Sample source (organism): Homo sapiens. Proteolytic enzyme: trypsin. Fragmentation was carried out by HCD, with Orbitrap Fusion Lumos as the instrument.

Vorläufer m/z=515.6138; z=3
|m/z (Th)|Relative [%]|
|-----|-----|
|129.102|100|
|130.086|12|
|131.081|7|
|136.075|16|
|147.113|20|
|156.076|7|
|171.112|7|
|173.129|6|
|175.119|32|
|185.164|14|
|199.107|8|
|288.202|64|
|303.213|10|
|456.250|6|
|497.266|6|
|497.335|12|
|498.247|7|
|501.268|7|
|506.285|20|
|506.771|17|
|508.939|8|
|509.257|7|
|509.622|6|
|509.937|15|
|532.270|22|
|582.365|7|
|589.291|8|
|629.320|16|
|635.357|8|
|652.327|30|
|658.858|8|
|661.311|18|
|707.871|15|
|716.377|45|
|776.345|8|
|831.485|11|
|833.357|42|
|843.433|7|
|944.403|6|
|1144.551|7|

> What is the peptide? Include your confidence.
#1 IKKTIQGDEEDLR 0.99

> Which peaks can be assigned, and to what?
y1: 175.119
y2: 288.202
parent-NH3+++: 509.937
y4: 532.270
b11++: 629.320
y11++: 652.327
y5: 661.311
y12-NH3++: 707.871
y12++: 716.377
y6: 776.345
y7: 833.357
y8-NH3: 944.403

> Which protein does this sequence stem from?
Alpha-soluble NSF attachment protein (NAPA, P54920), residues 283 to 295.

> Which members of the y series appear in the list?
y1, y2, y4, y5, y6, y7, y11 and y12.